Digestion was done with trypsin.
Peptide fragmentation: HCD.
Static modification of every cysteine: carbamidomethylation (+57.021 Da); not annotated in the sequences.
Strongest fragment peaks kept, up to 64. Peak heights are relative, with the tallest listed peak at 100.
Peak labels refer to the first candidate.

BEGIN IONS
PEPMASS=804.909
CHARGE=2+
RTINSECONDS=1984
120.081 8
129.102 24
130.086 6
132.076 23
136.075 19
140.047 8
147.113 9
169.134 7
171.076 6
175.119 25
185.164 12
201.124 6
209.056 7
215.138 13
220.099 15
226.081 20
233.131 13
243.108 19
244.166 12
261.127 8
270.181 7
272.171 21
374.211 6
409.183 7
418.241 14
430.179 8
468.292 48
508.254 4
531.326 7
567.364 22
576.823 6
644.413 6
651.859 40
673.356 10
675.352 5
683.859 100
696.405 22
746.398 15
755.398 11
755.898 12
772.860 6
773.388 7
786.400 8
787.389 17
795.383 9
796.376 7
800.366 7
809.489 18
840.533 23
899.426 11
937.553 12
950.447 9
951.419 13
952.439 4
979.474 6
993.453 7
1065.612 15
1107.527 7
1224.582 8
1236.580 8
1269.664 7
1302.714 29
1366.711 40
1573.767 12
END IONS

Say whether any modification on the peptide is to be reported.
The answer is yes: oxidation on M5.

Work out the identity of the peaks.
y1 (175.119); b2-NH3 (226.081); b2 (243.108); y2 (272.171); int. QPGM(+15.99) (430.179); y4 (468.292); y5 (567.364); y12-CH4SO^2 (651.859); y12-NH3^2 (675.352); y12^2 (683.859); y6 (696.405); y7 (809.489); y8 (937.553); y9 (1065.612); y11 (1269.664); y12-CH4SO (1302.714); y12 (1366.711)

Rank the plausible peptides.
NQPGM(+15.99)QQIEVPVPR 0.99

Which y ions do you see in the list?
y1, y2, y4, y5, y6, y7, y8, y9, y11 and y12.